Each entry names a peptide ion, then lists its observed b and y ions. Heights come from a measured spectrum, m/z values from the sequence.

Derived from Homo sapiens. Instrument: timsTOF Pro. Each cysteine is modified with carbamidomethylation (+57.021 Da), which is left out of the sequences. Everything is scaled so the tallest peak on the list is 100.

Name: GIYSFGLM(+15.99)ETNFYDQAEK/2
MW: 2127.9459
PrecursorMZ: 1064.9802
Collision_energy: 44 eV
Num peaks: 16
334.176 77 b3
421.208 80 b4
568.277 98 b5
590.278 63 y5
625.298 100 b6
738.382 68 b7
753.341 19 y6
900.410 55 y7
1014.453 47 y8
1014.460 54 b9
1115.500 73 y9
1115.508 49 b10
1229.551 43 b11
1244.543 87 y10
1391.578 97 y11
1561.684 40 y13

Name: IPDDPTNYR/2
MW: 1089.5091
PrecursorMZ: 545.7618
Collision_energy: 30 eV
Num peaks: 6
338.182 100 y2
553.273 81 y4
650.326 94 y5
765.353 43 y6
880.380 50 y7
977.432 88 y8

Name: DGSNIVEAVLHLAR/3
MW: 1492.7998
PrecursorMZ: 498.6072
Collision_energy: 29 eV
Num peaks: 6
496.299 100 y4
504.303 94 y9++
609.383 54 y5
708.452 81 y6
779.489 65 y7
908.531 70 y8

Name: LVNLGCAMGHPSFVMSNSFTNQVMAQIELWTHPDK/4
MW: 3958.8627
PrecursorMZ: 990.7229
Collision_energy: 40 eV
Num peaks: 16
327.203 73 b3
440.287 74 b4
496.251 81 y4
569.798 60 y9++
657.339 83 b6
734.866 91 y12++
742.363 18 b14++
783.378 100 y6
955.975 70 y16++
1025.471 35 b19++
1025.505 21 y8
1138.589 66 y9
1173.563 94 y20++
1337.685 62 y11
1384.650 67 b13
1468.725 67 y12

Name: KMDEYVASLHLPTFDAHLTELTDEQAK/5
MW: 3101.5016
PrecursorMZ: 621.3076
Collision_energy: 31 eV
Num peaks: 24
346.208 28 y3
475.251 31 y4
504.212 55 b4
574.296 100 y10++
587.782 37 b10++
590.278 69 y5
644.324 11 b11++
667.276 45 b5
691.326 44 y6
766.344 19 b6
804.410 21 y7
837.381 34 b7
859.915 39 y15++
908.442 41 y16++
909.940 36 b16++
924.413 29 b8
964.984 55 y17++
978.470 27 b17++
1033.513 38 y18++
1034.500 37 y9
1037.497 21 b9
1147.584 31 y10
1174.556 36 b10
1284.643 15 y11

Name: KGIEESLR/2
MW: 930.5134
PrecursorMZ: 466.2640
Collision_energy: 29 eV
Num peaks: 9
299.208 7 b3
375.235 10 y3
428.250 11 b4
504.278 5 y4
633.320 43 y5
644.325 4 b6
746.404 51 y6
757.409 6 b7
803.426 100 y7

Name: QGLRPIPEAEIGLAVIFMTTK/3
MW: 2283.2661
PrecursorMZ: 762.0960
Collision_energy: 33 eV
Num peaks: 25
446.256 84 b8++
480.249 76 y4
481.775 70 b9++
546.296 79 b10++
597.352 71 y11++
602.838 97 b11++
627.317 66 y5
631.349 100 b12++
665.409 86 b6
687.891 74 b13++
723.409 90 b14++
740.401 67 y6
761.913 90 y14++
772.943 6 b15++
839.470 56 y7
891.505 48 b8
910.507 68 y8
962.542 44 b9
1023.591 90 y9
1080.612 62 y10
1091.584 62 b10
1193.696 73 y11
1204.668 75 b11
1261.690 54 b12
1393.776 19 y13